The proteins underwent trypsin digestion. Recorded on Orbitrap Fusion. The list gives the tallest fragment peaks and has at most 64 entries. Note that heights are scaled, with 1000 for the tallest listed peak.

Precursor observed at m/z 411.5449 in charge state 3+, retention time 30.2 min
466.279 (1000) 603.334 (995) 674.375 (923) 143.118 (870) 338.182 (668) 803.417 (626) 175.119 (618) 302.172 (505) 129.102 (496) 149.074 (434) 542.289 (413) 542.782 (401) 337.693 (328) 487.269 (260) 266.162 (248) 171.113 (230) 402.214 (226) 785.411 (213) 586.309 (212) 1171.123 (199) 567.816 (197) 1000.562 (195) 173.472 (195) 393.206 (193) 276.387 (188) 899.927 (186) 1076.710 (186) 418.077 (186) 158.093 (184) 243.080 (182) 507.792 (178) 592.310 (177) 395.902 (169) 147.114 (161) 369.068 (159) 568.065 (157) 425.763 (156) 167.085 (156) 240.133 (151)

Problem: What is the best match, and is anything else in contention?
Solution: MQGLEAHKYR
Probability correct: 99%

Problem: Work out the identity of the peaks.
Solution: 175.119: y1; 338.182: y2; 466.279: y3; 603.334: y4; 302.172: y4++; 674.375: y5; 337.693: y5++; 803.417: y6; 402.214: y6++; 487.269: y8++; 158.093: y1-NH3; 586.309: y4-NH3; 785.411: y6-H2O; 393.206: y6-H2O++; 542.289: y9-H2O++; 542.782: y9-NH3++; 243.080: b2-NH3; 143.118: int. GL-CO; 171.113: int. GL; 266.162: int. HK

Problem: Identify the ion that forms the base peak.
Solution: m/z 466.279 = y3; the last 3 residues (KYR), charge 1+.

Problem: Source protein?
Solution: Tricarboxylate transport protein, mitochondrial (Slc25a1, Q8JZU2), residues 248 to 257.